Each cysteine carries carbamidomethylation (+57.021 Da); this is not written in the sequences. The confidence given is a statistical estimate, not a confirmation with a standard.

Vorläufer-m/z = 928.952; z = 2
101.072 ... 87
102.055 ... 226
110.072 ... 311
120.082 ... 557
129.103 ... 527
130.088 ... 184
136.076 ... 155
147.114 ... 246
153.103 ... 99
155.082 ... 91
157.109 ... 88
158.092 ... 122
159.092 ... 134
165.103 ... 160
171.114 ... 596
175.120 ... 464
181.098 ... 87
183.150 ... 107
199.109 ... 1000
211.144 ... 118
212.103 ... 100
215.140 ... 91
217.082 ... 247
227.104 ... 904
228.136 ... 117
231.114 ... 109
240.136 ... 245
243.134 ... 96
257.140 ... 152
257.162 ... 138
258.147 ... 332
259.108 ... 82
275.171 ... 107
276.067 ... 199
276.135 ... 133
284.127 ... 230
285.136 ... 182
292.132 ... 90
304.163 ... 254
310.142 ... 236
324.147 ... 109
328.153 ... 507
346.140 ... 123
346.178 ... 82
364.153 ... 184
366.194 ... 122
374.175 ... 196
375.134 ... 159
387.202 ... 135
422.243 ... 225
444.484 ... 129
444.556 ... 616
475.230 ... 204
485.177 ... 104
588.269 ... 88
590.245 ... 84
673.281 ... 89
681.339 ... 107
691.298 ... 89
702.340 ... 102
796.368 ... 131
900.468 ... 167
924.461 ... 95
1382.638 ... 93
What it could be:
1) TPEFSEIEKDCVFQK, almost certain
Formula: C82H125N19O28S
Organism: Clonorchis sinensis
Ion assignments:
101.072 ... 87 imm Q
102.055 ... 226 imm E
110.072 ... 311 none
120.082 ... 557 imm F
129.103 ... 527 y1-H2O+
130.088 ... 184 y1-NH3+
136.076 ... 155 none
147.114 ... 246 y1+
153.103 ... 99 none
155.082 ... 91 none
157.109 ... 88 none
158.092 ... 122 none
159.092 ... 134 none
165.103 ... 160 none
171.114 ... 596 a2+
175.120 ... 464 none
181.098 ... 87 b2-H2O+
183.150 ... 107 none
199.109 ... 1000 b2+
211.144 ... 118 none
212.103 ... 100 none
215.140 ... 91 none
217.082 ... 247 none
227.104 ... 904 none
228.136 ... 117 none
231.114 ... 109 none
240.136 ... 245 none
243.134 ... 96 none
257.140 ... 152 none
257.162 ... 138 y2-H2O+
258.147 ... 332 y2-NH3+
259.108 ... 82 none
275.171 ... 107 y2+
276.067 ... 199 none
276.135 ... 133 none
284.127 ... 230 none
285.136 ... 182 none
292.132 ... 90 none
304.163 ... 254 none
310.142 ... 236 b3-H2O+
324.147 ... 109 none
328.153 ... 507 b3+
346.140 ... 123 internal-EFS-H2O
346.178 ... 82 none
364.153 ... 184 internal-EFS
366.194 ... 122 none
374.175 ... 196 internal-PEF
375.134 ... 159 internal-DCV
387.202 ... 135 none
422.243 ... 225 y3+
444.484 ... 129 none
444.556 ... 616 none
475.230 ... 204 none
485.177 ... 104 none
588.269 ... 88 none
590.245 ... 84 internal-PEFSE
673.281 ... 89 b6-H2O+
681.339 ... 107 y5+
691.298 ... 89 b6+
702.340 ... 102 none
796.368 ... 131 y6+
900.468 ... 167 none
924.461 ... 95 y7+
1382.638 ... 93 y11+

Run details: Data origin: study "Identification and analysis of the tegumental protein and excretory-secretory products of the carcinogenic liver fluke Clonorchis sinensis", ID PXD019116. Species listed for the study: Rattus norvegicus and Clonorchis sinensis. Sample details: time: adult stage. Peptides were produced with trypsin as the protease. Mass spectrometer used: LTQ Orbitrap Elite.